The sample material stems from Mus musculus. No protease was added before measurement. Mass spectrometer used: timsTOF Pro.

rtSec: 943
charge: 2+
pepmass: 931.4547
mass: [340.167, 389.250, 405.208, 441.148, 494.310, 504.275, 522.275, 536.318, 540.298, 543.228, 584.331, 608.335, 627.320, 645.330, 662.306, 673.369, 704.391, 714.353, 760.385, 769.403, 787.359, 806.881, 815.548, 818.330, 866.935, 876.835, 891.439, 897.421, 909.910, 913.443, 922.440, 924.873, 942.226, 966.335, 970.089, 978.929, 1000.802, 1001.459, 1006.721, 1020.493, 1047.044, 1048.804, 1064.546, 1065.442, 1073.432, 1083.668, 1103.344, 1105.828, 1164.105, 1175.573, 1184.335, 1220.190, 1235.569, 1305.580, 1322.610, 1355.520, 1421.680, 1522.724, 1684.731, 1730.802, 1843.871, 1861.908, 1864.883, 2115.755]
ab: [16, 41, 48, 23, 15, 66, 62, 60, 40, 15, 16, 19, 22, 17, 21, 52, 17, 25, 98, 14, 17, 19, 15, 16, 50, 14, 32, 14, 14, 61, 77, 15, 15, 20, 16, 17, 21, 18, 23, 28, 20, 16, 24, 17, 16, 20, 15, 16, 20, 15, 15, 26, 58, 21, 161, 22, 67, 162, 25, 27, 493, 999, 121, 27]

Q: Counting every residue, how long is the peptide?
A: 16 residues in total.

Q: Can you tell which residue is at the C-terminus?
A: It is leucine or isoleucine (L/I).

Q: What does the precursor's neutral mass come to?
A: The calculation (m/z − 1.00728) × 2 returns 1860.895 Da.

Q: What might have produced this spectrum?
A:
#1 EPITVSSEQMSHFRTL, confident

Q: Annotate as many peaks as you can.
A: {"389.250": "y3+", "536.318": "y4+", "673.369": "y5+", "891.439": "y7+", "1235.569": "y10+", "1322.610": "y11+", "1421.680": "y12+", "1522.724": "y13+", "866.935": "y15++", "540.298": "b5+", "627.320": "b6+", "714.353": "b7+", "1730.802": "b15+", "1305.580": "y11-NH3+", "806.881": "b14-NH3++", "922.440": "p-H2O++", "1861.908": "p+"}

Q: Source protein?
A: Carbonic anhydrase 2 (Ca2, P00920), residues 213 to 228.

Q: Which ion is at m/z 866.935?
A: m/z 866.935 represents y15++, namely the last 15 residues (PITVSSEQMSHFRTL), charge 2+.

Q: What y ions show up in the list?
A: y3, y4, y5, y7, y10, y11, y12, y13 and y15.

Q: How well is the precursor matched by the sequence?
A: Compared with the calculated m/z (931.4593), the error amounts to -4.9 ppm.